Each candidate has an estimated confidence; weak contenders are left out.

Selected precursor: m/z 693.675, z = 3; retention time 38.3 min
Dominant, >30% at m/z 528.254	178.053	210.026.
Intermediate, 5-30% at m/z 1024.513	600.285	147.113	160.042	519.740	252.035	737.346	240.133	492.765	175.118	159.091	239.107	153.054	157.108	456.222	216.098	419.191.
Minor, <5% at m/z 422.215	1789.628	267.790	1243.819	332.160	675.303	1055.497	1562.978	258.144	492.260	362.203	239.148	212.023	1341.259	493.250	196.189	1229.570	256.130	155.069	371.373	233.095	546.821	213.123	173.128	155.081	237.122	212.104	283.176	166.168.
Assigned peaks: 147.113 y(1) | 159.091 immonium W | 216.098 SQ internal | 258.144 y(2)-NH3 | 332.160 PYA internal | 362.203 y(3) | 419.191 PYAS internal | 422.215 b(6)++ | 456.222 SRPD internal | 493.250 y(4) | 519.740 b(8)-NH3++ | 528.254 b(8)++ | 600.285 b(4) | 737.346 b(12)++ | 1024.513 y(9) | 1055.497 b(8)
Sequence: RQWESRPDPYASLMSQK (fairly high, 90%)
PTMs: none | Explained intensity: 48% | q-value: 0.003 | Neutral mass: 2078.003 Da | Order not fixed by the main ion series: R1-E4, S5-R6, P7-D8, P9-S12, S15-Q16

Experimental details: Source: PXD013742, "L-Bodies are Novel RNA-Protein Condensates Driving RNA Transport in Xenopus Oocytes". The sample was taken from Xenopus laevis. Proteins were proteolysed with trypsin. Spectra were acquired on Q Exactive.